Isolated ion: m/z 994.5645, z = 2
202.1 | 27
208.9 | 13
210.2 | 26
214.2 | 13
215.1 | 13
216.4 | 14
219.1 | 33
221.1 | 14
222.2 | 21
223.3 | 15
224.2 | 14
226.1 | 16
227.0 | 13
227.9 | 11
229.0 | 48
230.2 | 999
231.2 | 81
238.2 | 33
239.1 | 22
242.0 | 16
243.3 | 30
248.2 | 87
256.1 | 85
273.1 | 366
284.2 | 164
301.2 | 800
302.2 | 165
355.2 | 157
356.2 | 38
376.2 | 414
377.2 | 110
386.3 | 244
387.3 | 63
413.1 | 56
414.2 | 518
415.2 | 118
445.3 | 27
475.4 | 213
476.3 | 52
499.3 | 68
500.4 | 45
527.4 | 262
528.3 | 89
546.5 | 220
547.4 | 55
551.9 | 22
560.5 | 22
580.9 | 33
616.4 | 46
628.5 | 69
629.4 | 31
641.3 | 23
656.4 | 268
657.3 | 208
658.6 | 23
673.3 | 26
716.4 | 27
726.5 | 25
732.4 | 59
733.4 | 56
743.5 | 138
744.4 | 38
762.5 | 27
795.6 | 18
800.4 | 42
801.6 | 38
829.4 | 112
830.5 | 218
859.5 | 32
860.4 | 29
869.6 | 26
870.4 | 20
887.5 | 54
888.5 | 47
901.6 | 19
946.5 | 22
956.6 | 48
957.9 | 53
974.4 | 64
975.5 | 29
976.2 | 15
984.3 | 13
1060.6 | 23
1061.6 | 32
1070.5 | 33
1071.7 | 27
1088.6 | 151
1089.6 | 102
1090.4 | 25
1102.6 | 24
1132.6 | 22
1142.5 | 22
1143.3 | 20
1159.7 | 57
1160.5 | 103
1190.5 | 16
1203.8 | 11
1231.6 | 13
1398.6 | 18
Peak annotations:
y1 376.2
y2 475.4
y3 546.5
y4 732.4
y5 829.4
b1 301.2
b2 414.2
b3 527.4
b4 656.4
b5 743.5
b6 800.4
b7 887.5
b8 974.4
b9 1088.6
b10 1159.7
b7-H2O 869.6
b8-H2O 956.6
b9-H2O 1070.5
b10-NH3 1142.5
a1 273.1
a2 386.3
a4 628.5
a7 859.5
a8 946.5
y1 iso1 377.2
b2 iso1 415.2
y2 iso1 476.3
b3 iso1 528.3
y3 iso1 547.4
b5 iso1 744.4
b8 iso1 975.5
b9-H2O iso1 1071.7
b9 iso1 1089.6
b10-NH3 iso1 1143.3
Peptide: [TMT6plex]-AILESGSSNAPWAVK[TMT6plex], 0.99
Modified residues: a TMT 6/10/11-plex tag on the N-terminus and a TMT 6/10/11-plex tag on K15
Calculated mass: 1987.1144 Da
Matched intensity: 56%
Bond coverage: 14 of 14
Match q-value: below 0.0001
From protein: Cholinesterase (Bche, Q03311)
Organism: Mus musculus
Observed mass: 1987.114 Da
Residues the ladder does not order: none

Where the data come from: organism=Mus musculus. Mice were treated with chemotherapy (doxorubicin, cyclophosphamide and paclitaxel) to relate intestinal inflammation, gut microbiome changes and cognitive changes. Proteins were quantified in one TMT multiplex combining treated and control samples, split into basic-pH super-fractions. The proteins underwent trypsin digestion. Data were collected on Orbitrap Eclipse. Low-resolution MS/MS; allow 0.5 m/z on fragment masses.